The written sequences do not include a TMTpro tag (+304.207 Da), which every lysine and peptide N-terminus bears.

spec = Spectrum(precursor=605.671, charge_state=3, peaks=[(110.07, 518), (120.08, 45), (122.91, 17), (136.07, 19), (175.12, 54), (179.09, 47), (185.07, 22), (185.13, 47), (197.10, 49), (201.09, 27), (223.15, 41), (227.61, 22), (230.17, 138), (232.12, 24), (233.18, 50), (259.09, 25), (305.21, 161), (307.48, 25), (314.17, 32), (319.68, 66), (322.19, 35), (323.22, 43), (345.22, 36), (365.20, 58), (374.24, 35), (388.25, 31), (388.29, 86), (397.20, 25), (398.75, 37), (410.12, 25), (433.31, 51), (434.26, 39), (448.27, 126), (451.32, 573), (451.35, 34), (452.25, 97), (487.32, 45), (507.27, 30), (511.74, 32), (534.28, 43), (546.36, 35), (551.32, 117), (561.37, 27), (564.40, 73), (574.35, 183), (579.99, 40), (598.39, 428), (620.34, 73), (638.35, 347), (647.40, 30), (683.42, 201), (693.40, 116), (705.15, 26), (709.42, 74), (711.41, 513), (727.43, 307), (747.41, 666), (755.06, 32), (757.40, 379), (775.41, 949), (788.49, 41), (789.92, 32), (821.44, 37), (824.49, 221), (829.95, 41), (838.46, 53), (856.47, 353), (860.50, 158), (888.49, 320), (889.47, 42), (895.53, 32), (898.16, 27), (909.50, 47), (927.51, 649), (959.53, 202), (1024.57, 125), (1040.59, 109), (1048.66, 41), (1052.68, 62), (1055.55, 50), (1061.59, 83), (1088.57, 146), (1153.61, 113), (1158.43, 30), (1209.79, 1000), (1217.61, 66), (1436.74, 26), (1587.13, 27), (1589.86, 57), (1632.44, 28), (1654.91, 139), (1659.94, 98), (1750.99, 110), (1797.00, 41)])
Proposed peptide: M[+15.9949]VSHLAEEFK [99%]
Modified residues: oxidation on M1
Formula: C69[13C]14H133N15[15N]4O23S
Calculated monoisotopic mass: 1813.9894 Da
Bond coverage: 9 of 9
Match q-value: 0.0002
Observed mass: 1813.991 Da
Assigned peaks:
mz,ion
451.32,y1
598.39,y2
727.43,y3
856.47,y4
927.51,y5
1040.59,y6
452.25,b1
551.32,b2
638.35,b3
775.41,b4
888.49,b5
959.53,b6
1088.57,b7
1217.61,b8
433.31,y1-H2O
709.42,y3-H2O
838.46,y4-H2O
909.50,y5-H2O
487.32,b2-CH4SO
574.35,b3-CH4SO
620.34,b3-H2O
711.41,b4-CH4SO
757.40,b4-H2O
824.49,b5-CH4SO
895.53,b6-CH4SO
1024.57,b7-CH4SO
1153.61,b8-CH4SO
747.41,a4
860.50,a5
185.13,LA internal
201.09,AE internal
259.09,EE internal
314.17,LAE internal
322.19,HLA internal
110.07,imm. H
120.08,imm. F
305.21,tag ion

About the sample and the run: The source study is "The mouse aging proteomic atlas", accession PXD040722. The sample comes from Mus musculus. Digestion enzyme: trypsin. The mass spectrometer used for acquisition was Orbitrap Fusion Lumos.